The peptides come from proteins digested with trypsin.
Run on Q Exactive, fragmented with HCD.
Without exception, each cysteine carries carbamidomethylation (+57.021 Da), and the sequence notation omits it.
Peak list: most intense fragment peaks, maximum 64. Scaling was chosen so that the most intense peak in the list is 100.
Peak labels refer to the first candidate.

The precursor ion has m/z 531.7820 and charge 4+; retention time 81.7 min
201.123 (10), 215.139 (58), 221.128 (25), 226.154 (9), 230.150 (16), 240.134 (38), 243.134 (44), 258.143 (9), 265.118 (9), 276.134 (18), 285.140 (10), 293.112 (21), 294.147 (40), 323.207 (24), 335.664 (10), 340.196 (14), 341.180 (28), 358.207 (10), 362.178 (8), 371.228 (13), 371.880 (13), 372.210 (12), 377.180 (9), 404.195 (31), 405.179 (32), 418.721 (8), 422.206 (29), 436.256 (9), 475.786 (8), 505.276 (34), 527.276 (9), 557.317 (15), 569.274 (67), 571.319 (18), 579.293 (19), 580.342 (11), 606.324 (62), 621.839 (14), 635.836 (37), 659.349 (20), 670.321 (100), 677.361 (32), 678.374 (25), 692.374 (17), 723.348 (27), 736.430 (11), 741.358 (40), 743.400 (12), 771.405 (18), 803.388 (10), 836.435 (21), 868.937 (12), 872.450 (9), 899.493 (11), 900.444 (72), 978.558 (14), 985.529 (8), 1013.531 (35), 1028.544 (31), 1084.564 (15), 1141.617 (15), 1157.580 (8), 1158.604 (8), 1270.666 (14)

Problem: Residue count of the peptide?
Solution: Number of residues: 18.

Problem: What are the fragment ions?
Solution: 294.15 is y2 +M[Oxidation]K, 422.21 is y3 +Q, 569.27 is y4 +F, 285.14 is y4(2+), 670.32 is y5 +T, 335.66 is y5(2+), 741.36 is y6 +A, 243.13 is b2 +LE, 371.23 is b3 +K, 978.56 is b9, 1141.62 is b10 +Y, 571.32 is b10(2+), 1270.67 is b11 +E, 635.84 is b11(2+), 692.37 is b12(2+) +L, 230.15 is y2-CH4SO, 358.21 is y3-CH4SO, 404.20 is y3-H2O, 405.18 is y3-NH3, 505.28 is y4-CH4SO, 606.32 is y5-CH4SO, 677.36 is y6-CH4SO, 723.35 is y6-H2O, 362.18 is y6-H2O(2+), 836.44 is y7-H2O, 418.72 is y7-H2O(2+), 868.94 is y15-NH3(2+), 215.14 is a2, 527.28 is prec-H2O(4+), 226.15 is internal-KP, 240.13 is internal-EK-H2O, 258.14 is internal-EK, 265.12 is internal-YE-CO, 276.13 is internal-FQ, 293.11 is internal-YE, 323.21 is internal-KPP, 377.18 is internal-TFQ

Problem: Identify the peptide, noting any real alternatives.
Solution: LEKPPKEGVYELATFQM[Oxidation]K, almost certain, 99%

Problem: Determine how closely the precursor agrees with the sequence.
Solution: The calculated value is m/z 531.7816, and the resulting error is +0.8 ppm.

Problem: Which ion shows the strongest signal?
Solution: m/z 670.321 is identified as y5, representing the last 5 residues (TFQMK), charge 1+.